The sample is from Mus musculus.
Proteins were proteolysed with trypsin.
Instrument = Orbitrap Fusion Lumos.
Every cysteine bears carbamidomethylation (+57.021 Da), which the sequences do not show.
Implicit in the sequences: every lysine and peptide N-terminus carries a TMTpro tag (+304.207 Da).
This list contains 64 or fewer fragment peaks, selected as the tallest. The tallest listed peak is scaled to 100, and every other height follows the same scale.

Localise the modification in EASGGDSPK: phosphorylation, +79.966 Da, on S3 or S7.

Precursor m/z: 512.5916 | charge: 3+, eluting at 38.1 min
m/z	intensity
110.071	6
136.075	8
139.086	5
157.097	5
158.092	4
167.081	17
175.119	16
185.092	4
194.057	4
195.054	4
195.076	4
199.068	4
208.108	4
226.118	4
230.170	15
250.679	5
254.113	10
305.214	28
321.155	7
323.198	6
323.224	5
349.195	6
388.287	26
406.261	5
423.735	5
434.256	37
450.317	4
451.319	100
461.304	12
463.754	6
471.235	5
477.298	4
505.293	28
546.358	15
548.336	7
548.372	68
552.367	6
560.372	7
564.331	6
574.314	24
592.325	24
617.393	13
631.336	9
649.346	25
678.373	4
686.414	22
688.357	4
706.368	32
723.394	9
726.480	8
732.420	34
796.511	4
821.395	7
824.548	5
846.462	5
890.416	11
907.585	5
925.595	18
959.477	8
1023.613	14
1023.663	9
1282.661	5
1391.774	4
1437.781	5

Modified at S7: EASGGDS[+79.9663]PK. A fit to b3 at 592.325, b4 at 649.346 and b5 at 706.368 is obtained with S7 and not with S3.

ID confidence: secure, 99%
Peak assignments: 451.319 -> y1; 548.372 -> y2; 434.256 -> b1; 505.293 -> b2; 592.325 -> b3; 649.346 -> b4; 706.368 -> b5; 821.395 -> b6; 617.393 -> y3-H3PO4; 732.420 -> y4-H3PO4; 846.462 -> y6-H3PO4; 423.735 -> y6-H3PO4^2; 574.314 -> b3-H2O; 631.336 -> b4-H2O; 688.357 -> b5-H2O; 890.416 -> b7-H3PO4; 406.261 -> a1; 477.298 -> a2; 564.331 -> a3; 678.373 -> a5; 305.214 -> cleaved tag